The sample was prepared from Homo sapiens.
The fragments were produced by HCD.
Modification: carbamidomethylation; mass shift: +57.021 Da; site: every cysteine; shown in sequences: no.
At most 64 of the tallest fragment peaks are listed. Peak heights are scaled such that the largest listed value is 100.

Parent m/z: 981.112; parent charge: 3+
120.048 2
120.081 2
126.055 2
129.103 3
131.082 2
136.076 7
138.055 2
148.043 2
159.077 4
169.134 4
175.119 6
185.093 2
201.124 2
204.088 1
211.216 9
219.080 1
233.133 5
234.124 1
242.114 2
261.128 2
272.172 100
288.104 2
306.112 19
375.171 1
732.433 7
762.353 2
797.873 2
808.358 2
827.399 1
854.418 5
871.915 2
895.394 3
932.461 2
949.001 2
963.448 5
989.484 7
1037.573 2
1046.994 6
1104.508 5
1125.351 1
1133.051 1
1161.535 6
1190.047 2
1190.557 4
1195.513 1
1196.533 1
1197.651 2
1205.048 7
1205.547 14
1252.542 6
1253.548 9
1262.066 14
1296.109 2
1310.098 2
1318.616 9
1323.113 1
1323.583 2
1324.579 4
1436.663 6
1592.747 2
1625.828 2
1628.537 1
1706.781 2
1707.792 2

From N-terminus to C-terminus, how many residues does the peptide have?
A total of 28 residues.

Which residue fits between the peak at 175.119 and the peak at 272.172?
The separation is 97.053, consistent with proline (P) at residue mass 97.053.

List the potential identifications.
SAM[Oxidation]INSNDDNGVLAGNWSGTYTGGRDPR
Conf.: 99%

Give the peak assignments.
131.082 is a2, 136.076 is imm. Y, 159.077 is b2, 175.119 is y1, 219.080 is int. AM[Oxidation], 233.133 is int. M[Oxidation]I-CO, 242.114 is b3-CH4SO, 261.128 is int. M[Oxidation]I, 272.172 is y2, 288.104 is b3-H2O, 306.112 is b3, 375.171 is int. M[Oxidation]IN, 762.353 is y14++, 797.873 is y15++, 854.418 is y16++, 932.461 is y18++, 989.484 is y19++, 1046.994 is y20++, 1104.508 is y21++, 1161.535 is y22++, 1196.533 is y23-NH3++, 1205.048 is y23++, 1205.547 is y23++ isotope, 1253.548 is y24-NH3++, 1262.066 is y24++, 1310.098 is y25-NH3++, 1318.616 is y25++